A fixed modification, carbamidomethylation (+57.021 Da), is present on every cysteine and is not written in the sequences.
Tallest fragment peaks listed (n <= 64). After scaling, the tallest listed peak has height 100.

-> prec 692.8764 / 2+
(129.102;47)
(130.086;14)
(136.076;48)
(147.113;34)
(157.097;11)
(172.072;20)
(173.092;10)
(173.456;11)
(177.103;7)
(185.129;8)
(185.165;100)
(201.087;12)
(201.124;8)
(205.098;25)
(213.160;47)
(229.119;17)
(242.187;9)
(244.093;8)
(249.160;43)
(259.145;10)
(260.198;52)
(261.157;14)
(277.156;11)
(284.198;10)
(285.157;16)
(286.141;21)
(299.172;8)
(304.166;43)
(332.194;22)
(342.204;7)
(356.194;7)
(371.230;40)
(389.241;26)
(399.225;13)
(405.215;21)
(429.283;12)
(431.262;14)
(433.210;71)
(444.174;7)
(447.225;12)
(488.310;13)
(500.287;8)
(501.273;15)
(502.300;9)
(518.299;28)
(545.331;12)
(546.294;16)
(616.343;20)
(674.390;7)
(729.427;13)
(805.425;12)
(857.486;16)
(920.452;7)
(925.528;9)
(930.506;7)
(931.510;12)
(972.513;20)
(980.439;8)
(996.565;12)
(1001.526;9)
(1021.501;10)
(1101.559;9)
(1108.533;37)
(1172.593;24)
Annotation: y(1) = 147.11; y(2) = 261.16; y(3) = 332.19; y(4) = 431.26; y(5) = 502.30; y(6) = 616.34; y(7) = 729.43; y(9) = 857.49; y(10) = 972.51; y(11) = 1101.56; y(12) = 1172.59; b(2) = 213.16; b(3) = 284.20; y(1)-H2O = 129.10; y(1)-NH3 = 130.09; a(2) = 185.17; int DGA = 244.09; int NAV = 285.16; int AIN = 299.17; int GAIN = 356.19
Ranking:
#1 VIAEDGAINAVANK: 0.99
Calculated monoisotopic mass: 1383.7358 Da; Precursor mass error: +1.8 ppm; Backbone bonds with an ion: 11 of 13; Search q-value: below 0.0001; From protein: Autotransporter beta-domain protein (HMPREF0397_0488, D5RBA3); Residues: 859-872; Observed mass: 1383.738 Da
Probably mixed in: YLSTDLMREEK (2+, m/z 692.84): b(2) = 277.16; y(6) = 805.43; y(7) = 920.45; y(8) = 1021.50; y(9) = 1108.53

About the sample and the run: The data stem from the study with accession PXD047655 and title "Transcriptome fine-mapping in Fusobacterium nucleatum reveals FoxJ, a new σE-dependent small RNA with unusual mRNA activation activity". Sample: Fusobacterium nucleatum subsp. nucleatum ATCC 23726. Sample conditions: strain: ATCC 23726; material: cells; genome: NZ_CP028109.1. Digestion was done with trypsin. Fragmentation: HCD; instrument: Orbitrap Fusion.